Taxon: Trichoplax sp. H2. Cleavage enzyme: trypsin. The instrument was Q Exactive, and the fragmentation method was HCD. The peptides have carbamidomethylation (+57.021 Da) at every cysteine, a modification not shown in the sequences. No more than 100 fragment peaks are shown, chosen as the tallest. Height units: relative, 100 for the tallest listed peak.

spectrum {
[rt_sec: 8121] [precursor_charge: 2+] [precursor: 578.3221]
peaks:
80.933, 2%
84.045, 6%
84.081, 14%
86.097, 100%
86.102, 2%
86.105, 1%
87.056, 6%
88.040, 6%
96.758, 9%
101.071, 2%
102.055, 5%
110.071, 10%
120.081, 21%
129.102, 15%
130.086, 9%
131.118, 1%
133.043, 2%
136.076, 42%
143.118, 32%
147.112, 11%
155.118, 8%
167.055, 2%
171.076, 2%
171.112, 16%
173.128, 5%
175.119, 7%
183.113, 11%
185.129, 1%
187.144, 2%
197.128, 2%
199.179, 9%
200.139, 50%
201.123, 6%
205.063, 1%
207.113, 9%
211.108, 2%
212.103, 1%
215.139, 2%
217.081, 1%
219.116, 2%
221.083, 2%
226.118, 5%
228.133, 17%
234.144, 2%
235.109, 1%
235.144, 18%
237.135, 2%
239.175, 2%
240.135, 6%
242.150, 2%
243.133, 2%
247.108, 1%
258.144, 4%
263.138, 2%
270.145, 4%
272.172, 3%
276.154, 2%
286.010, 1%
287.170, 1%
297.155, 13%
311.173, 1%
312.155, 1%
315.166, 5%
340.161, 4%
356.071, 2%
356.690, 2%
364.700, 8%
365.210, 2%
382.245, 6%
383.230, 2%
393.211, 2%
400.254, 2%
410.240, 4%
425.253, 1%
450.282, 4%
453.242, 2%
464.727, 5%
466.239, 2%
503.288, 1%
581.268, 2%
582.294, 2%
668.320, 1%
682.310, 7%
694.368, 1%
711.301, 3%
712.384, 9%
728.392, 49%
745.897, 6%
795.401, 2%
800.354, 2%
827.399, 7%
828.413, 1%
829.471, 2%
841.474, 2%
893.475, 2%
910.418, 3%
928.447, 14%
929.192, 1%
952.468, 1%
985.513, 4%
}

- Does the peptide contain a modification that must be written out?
  None.

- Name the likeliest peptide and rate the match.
  - GLGSIPQNLEK [99%]

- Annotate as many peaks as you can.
  147.112 -> y1, 276.154 -> y2, 728.392 -> y6, 364.700 -> y6++, 841.474 -> y7, 171.112 -> b2, 228.133 -> b3, 315.166 -> b4, 129.102 -> y1-H2O, 130.086 -> y1-NH3, 258.144 -> y2-H2O, 297.155 -> b4-H2O, 410.240 -> b5-H2O, 143.118 -> a2, 200.139 -> a3, 287.170 -> a4, 173.128 -> int(SI-CO), 183.113 -> int(SI-H2O), 201.123 -> int(SI), 215.139 -> int(LE-CO), 226.118 -> int(PQ), 243.133 -> int(LE), 340.161 -> int(PQN), 453.242 -> int(IPQN), 84.045 -> imm(E-H2O), 84.081 -> imm(K-NH3), 86.097 -> imm(L/I), 87.056 -> imm(N), 101.071 -> imm(Q), 102.055 -> imm(E)

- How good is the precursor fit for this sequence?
  Calculation gives m/z 578.3220, hence an error of +0.1 ppm.